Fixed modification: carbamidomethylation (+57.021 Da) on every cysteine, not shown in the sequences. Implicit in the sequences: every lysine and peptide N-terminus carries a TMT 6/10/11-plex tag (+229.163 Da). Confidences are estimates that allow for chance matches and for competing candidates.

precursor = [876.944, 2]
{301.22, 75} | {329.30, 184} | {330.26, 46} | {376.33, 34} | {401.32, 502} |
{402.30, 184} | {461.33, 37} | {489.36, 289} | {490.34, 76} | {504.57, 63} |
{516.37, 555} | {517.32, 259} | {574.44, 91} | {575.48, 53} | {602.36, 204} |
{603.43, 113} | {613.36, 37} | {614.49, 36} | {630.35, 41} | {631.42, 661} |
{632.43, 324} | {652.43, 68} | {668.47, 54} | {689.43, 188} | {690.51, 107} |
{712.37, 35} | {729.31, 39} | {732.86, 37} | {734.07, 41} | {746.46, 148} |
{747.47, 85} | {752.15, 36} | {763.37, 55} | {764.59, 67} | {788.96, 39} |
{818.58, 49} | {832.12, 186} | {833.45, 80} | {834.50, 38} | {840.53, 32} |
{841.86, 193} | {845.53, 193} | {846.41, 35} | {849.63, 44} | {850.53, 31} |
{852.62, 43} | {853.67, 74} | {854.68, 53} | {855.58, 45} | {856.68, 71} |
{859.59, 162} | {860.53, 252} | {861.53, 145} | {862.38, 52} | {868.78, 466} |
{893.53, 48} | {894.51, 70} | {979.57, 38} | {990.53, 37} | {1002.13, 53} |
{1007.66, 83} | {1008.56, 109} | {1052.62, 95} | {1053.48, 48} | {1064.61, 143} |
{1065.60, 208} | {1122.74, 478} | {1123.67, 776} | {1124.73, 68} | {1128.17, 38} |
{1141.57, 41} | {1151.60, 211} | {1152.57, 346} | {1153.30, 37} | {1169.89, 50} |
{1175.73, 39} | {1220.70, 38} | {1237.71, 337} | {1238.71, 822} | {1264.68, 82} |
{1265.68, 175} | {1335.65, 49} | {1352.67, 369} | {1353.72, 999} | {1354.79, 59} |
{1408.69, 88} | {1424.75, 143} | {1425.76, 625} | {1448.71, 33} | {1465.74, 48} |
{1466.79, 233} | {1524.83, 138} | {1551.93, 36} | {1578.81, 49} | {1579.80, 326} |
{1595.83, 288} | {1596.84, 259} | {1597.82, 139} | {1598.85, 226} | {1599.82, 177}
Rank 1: VCLSGNFDDDLLR 0.99
Modified residues: only the fixed ones
Formula: C72[13C]4H122N19[15N]O25S
Matched intensity: 41%
Bond coverage: 10 of 12
From protein: Probable ATP-dependent RNA helicase DDX60 (DDX60, Q8IY21)
Order taken from the database: G5-N6, F7-D8
Assigned peaks: 631.42 is y5, 516.37 is y4, 401.32 is y3, 1122.74 is b8, 1352.67 is b10, 1237.71 is b9, 632.43 is y5 M+1, 489.36 is b2, 517.32 is y4 M+1, 860.53 is b6, 1151.60 is y10, 602.36 is b3, 689.43 is b4, 329.30 is b1, 402.30 is y3 M+1, 746.46 is y6 or b5, 861.53 is b6 M+1, 1064.61 is y9, 1424.75 is y12, 690.51 is b4 M+1, 574.44 is a3, 1007.66 is b7 or y8, 1264.68 is y11, 490.34 is b2 M+1, 301.22 is a1, 1578.81 is b12, 1335.65 is b10-NH3, 893.53 is y7, 1465.74 is b11, 979.57 is a7, 1220.70 is b9-NH3, 613.36 is y5-H2O, 461.33 is a2, 1448.71 is b11-NH3

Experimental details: The sample was taken from Homo sapiens. Recorded for this sample: run type: fraction series; strain: Jurkat; material: cells; health: T-cell acute lymphoblastic leukemia cell line; time: 4 hours; tmt channels: vehicle (DMSO) x3, ALV1 1 µM, ALV2 1 µM; fraction: 16. Digested with trypsin. The measurements used Orbitrap Fusion Lumos as the mass spectrometer and CID for fragmentation. Low-resolution MS/MS; allow 0.5 m/z on fragment masses.